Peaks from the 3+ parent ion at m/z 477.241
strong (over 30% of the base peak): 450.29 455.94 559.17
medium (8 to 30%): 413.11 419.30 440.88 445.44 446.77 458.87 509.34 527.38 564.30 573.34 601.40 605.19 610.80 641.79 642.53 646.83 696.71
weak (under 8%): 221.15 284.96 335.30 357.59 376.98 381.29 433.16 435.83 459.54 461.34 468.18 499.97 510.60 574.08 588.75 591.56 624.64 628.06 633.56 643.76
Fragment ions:
- y5, 605.19
- y7++ +HK, 435.83
- y8++ +F, 509.34
- y9++ +Q, 573.34
- y10++ +H, 641.79
- b8++, 527.38
- b10++ +MV, 642.53
- b3 or b6++, 413.11
Call: M(ox)HQFHKVEMVK
Est. probability: 0.99
Molecular formula: C63H100N18O16S2
Calculated monoisotopic mass: 1428.7006 Da
Intensity explained: 22%
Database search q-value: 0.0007
Protein: Serine--tRNA ligase (serS, A0A2T5IIC9)
Position in protein: 279-289
Organism: Trichococcus patagoniensis
Observed mass: 1428.701 Da
Residues whose order the peaks leave open: H5-K6, V7-E8, M9-V10

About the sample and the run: Sample: Trichococcus patagoniensis. The sample: strain: DSM 18806T; material: cells; treatment: growth at 30 °C; extract: French press lysate, in-gel tryptic digest; fraction: gel slice b. Proteins were digested with trypsin. Fragmentation was carried out by CID, with LTQ Orbitrap as the instrument. Fragments were measured at unit resolution, so match them within 0.5 m/z.